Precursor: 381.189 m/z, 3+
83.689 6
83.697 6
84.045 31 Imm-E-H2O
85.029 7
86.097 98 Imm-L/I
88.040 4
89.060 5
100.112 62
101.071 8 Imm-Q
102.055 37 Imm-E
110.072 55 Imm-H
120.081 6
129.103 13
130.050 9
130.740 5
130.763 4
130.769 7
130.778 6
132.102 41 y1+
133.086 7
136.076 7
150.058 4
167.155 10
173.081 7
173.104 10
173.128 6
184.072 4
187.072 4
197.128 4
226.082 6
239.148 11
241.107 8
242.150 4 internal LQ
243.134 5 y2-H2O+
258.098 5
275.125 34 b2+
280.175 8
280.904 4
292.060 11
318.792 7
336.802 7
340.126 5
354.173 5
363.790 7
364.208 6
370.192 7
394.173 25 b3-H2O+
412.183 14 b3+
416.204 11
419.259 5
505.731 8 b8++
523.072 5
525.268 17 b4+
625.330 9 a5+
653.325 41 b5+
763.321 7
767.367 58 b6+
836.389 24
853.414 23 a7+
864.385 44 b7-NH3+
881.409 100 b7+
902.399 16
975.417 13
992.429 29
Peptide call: HHHLQNNEL
Estimated probability: 0.99
Mods: none
Chemical formula: C48H72N18O15
Calculated mass: 1140.5425 Da
Share of listed intensity explained: 61%
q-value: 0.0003
From protein: Interferon-related developmental regulator 2 (IFRD2, Q12894)
Position in protein: 380-388
Order taken from the database: none

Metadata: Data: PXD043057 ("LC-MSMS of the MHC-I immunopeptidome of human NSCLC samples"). The sample under study is from Homo sapiens. Conditions of this sample: material: lung tumor tissue; clinical group: non-small cell lung carcinoma; extract: MHC class I immunoprecipitation (W6/32), eluted peptides. The peptides were analyzed without enzymatic digestion. The instrument in this experiment was orbitrap.